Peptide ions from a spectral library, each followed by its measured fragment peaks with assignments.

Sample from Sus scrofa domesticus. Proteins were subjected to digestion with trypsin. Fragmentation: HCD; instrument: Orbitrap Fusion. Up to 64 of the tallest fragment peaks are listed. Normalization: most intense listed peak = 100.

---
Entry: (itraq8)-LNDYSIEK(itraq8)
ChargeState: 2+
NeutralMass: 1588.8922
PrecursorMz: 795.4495
mz_values: [136.08, 139.09, 141.09, 143.10, 145.10, 145.11, 147.11, 149.12, 157.10, 159.10, 161.11, 163.11, 175.12, 201.18, 203.18, 205.19, 219.19, 221.19, 223.20, 304.22, 305.21, 342.16, 344.16, 362.23, 390.30, 407.23, 418.29, 441.74, 450.74, 451.31, 486.28, 491.27, 530.31, 532.33, 533.33, 562.35, 580.36, 647.36, 690.41, 693.44, 780.47, 782.43, 786.94, 810.43, 869.46, 879.45, 897.46, 943.54, 992.53, 993.52, 1010.54, 1027.57, 1058.56, 1072.54, 1139.58, 1157.59, 1172.60, 1267.67, 1268.67, 1285.69, 1286.69, 1369.71, 1371.70, 1443.78]
intensity_values: [12, 16, 39, 35, 20, 12, 41, 16, 8, 22, 9, 14, 13, 77, 97, 38, 41, 48, 20, 17, 40, 9, 8, 7, 19, 8, 78, 7, 8, 61, 7, 7, 10, 35, 7, 7, 31, 100, 13, 12, 18, 13, 8, 28, 10, 30, 39, 21, 12, 7, 15, 15, 8, 10, 20, 7, 17, 7, 9, 49, 50, 8, 9, 8]
ann: ["Imm-Y", null, null, null, null, null, null, null, null, null, null, null, null, null, null, null, null, null, null, null, null, null, null, null, "a1+", null, "b1+", null, null, "y1+", null, null, null, "b2+", null, "y2-H2O+", "y2+", "b3+", null, "y3+", "y4+", "a4+", "parent-NH3++", "b4+", "a5+", "b5-H2O+", "b5+", "y5+", "b6-H2O+", "b6-NH3+", "b6+", null, "y6+", null, "b7+", null, "y7+", null, null, null, null, null, null, null]
How sure: 99%

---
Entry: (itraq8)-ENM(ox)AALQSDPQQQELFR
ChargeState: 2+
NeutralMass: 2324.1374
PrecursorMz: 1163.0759
mz_values: [139.09, 141.09, 143.10, 145.10, 147.11, 149.12, 159.10, 173.46, 173.48, 175.12, 201.18, 203.18, 205.19, 219.19, 221.19, 226.12, 305.16, 305.21, 354.18, 404.28, 406.26, 434.25, 435.27, 451.31, 482.23, 506.28, 520.30, 529.30, 548.29, 564.31, 607.33, 631.33, 695.33, 702.37, 748.90, 773.40, 789.47, 817.46, 837.40, 886.49, 896.97, 930.55, 1014.54, 1028.52, 1029.59, 1045.54, 1123.07, 1131.07, 1145.63, 1160.57, 1216.58, 1217.60, 1247.59, 1280.62, 1375.69, 1376.70, 1377.73, 1488.74, 1496.81, 1497.78, 1560.77, 1631.82, 1828.93, 1956.95]
intensity_values: [7, 9, 6, 4, 9, 4, 4, 13, 4, 16, 9, 14, 6, 4, 6, 4, 4, 7, 4, 5, 5, 31, 8, 4, 4, 4, 7, 5, 15, 4, 8, 6, 5, 9, 3, 16, 4, 4, 7, 8, 4, 4, 7, 5, 4, 100, 6, 16, 4, 4, 11, 4, 5, 7, 4, 9, 4, 7, 10, 4, 4, 4, 4, 4]
ann: [null, null, null, null, null, null, null, null, null, "y1+", null, null, null, null, null, "internal PQ", "y2-NH3+", null, "internal PQQ", null, "a1+", "b1+", "y3+", null, "internal PQQQ", null, "a2+", null, "b2+", "y4+", null, "b3-CH4SO+", "b3+", "b4-CH4SO+", null, "b5-CH4SO+", null, null, "b5+", "b6-CH4SO+", null, null, "b7-CH4SO+", "y8-NH3+", null, "y8+", null, "parent-CH4SO++", null, "y9+", null, null, "y10+", "b9+", null, null, null, "y12+", null, null, null, null, null, null]
How sure: 99%